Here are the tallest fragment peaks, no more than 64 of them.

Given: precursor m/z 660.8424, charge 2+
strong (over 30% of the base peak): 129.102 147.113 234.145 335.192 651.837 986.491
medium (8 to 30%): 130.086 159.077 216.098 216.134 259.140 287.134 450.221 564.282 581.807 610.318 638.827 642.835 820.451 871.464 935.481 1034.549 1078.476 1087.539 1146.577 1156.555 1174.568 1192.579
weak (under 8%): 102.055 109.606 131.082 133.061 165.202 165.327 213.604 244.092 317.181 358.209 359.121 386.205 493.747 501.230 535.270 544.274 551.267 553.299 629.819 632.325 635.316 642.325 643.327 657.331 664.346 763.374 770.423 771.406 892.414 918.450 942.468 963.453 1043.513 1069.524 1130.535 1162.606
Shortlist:
1. TGGAVDRLTDTSK, 0.99
Chemical formula: C53H93N17O22
Monoisotopic mass: 1319.6681 Da
Precursor error: +1.6 ppm
Intensity explained: 81%
Bond coverage: 12 of 12
Organism: Mus musculus
Fragment ions: 986.491 (b(10)+), 335.192 (y(3)+), 147.113 (y(1)+), 651.837 (parent-H2O++), 129.102 (y(1)-H2O+), 234.145 (y(2)+), 1174.568 (b(12)+), 1087.539 (b(11)+), 130.086 (y(1)-NH3+), 216.098 (b(3)+), 610.318 (y(12)++), 287.134 (b(4)+), 581.807 (y(11)++), 1034.549 (y(9)+), 820.451 (y(7)+), 935.481 (y(8)+), 216.134 (y(2)-H2O+), 871.464 (b(9)+), 159.077 (b(2)+), 259.140 (a(4)+), 450.221 (y(4)+), 1156.555 (b(12)-H2O+), 1146.577 (a(12)+), 1162.606 (y(11)+), 770.423 (b(8)+), 551.267 (y(5)+), 657.331 (b(7)+), 386.205 (b(5)+), 131.082 (a(2)+), 918.450 (y(8)-NH3+), 1069.524 (b(11)-H2O+), 544.274 (b(11)++), 358.209 (a(5)+), 493.747 (b(10)++), 553.299 (y(10)++), 535.270 (b(11)-H2O++), 664.346 (y(6)+), 501.230 (b(6)+), 317.181 (y(3)-H2O+)
Likely interfering peptide: DQDAEQAPEYR (2+), giving 244.092 (b(2)+), 359.121 (b(3)+), 564.282 (y(4)+), 635.316 (y(5)+), 763.374 (y(6)+), 892.414 (y(7)+), 963.453 (y(8)+), 1078.476 (y(9)+)

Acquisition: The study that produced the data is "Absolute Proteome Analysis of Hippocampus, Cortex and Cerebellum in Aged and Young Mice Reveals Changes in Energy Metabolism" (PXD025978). The origin of the sample is Mus musculus. Experimental condition: strain: C57BL/10J; extract: SDS lysate, MED FASP LysC and trypsin digest. The peptides result from digestion with trypsin. Instrument: Q Exactive HF (fragmentation by HCD).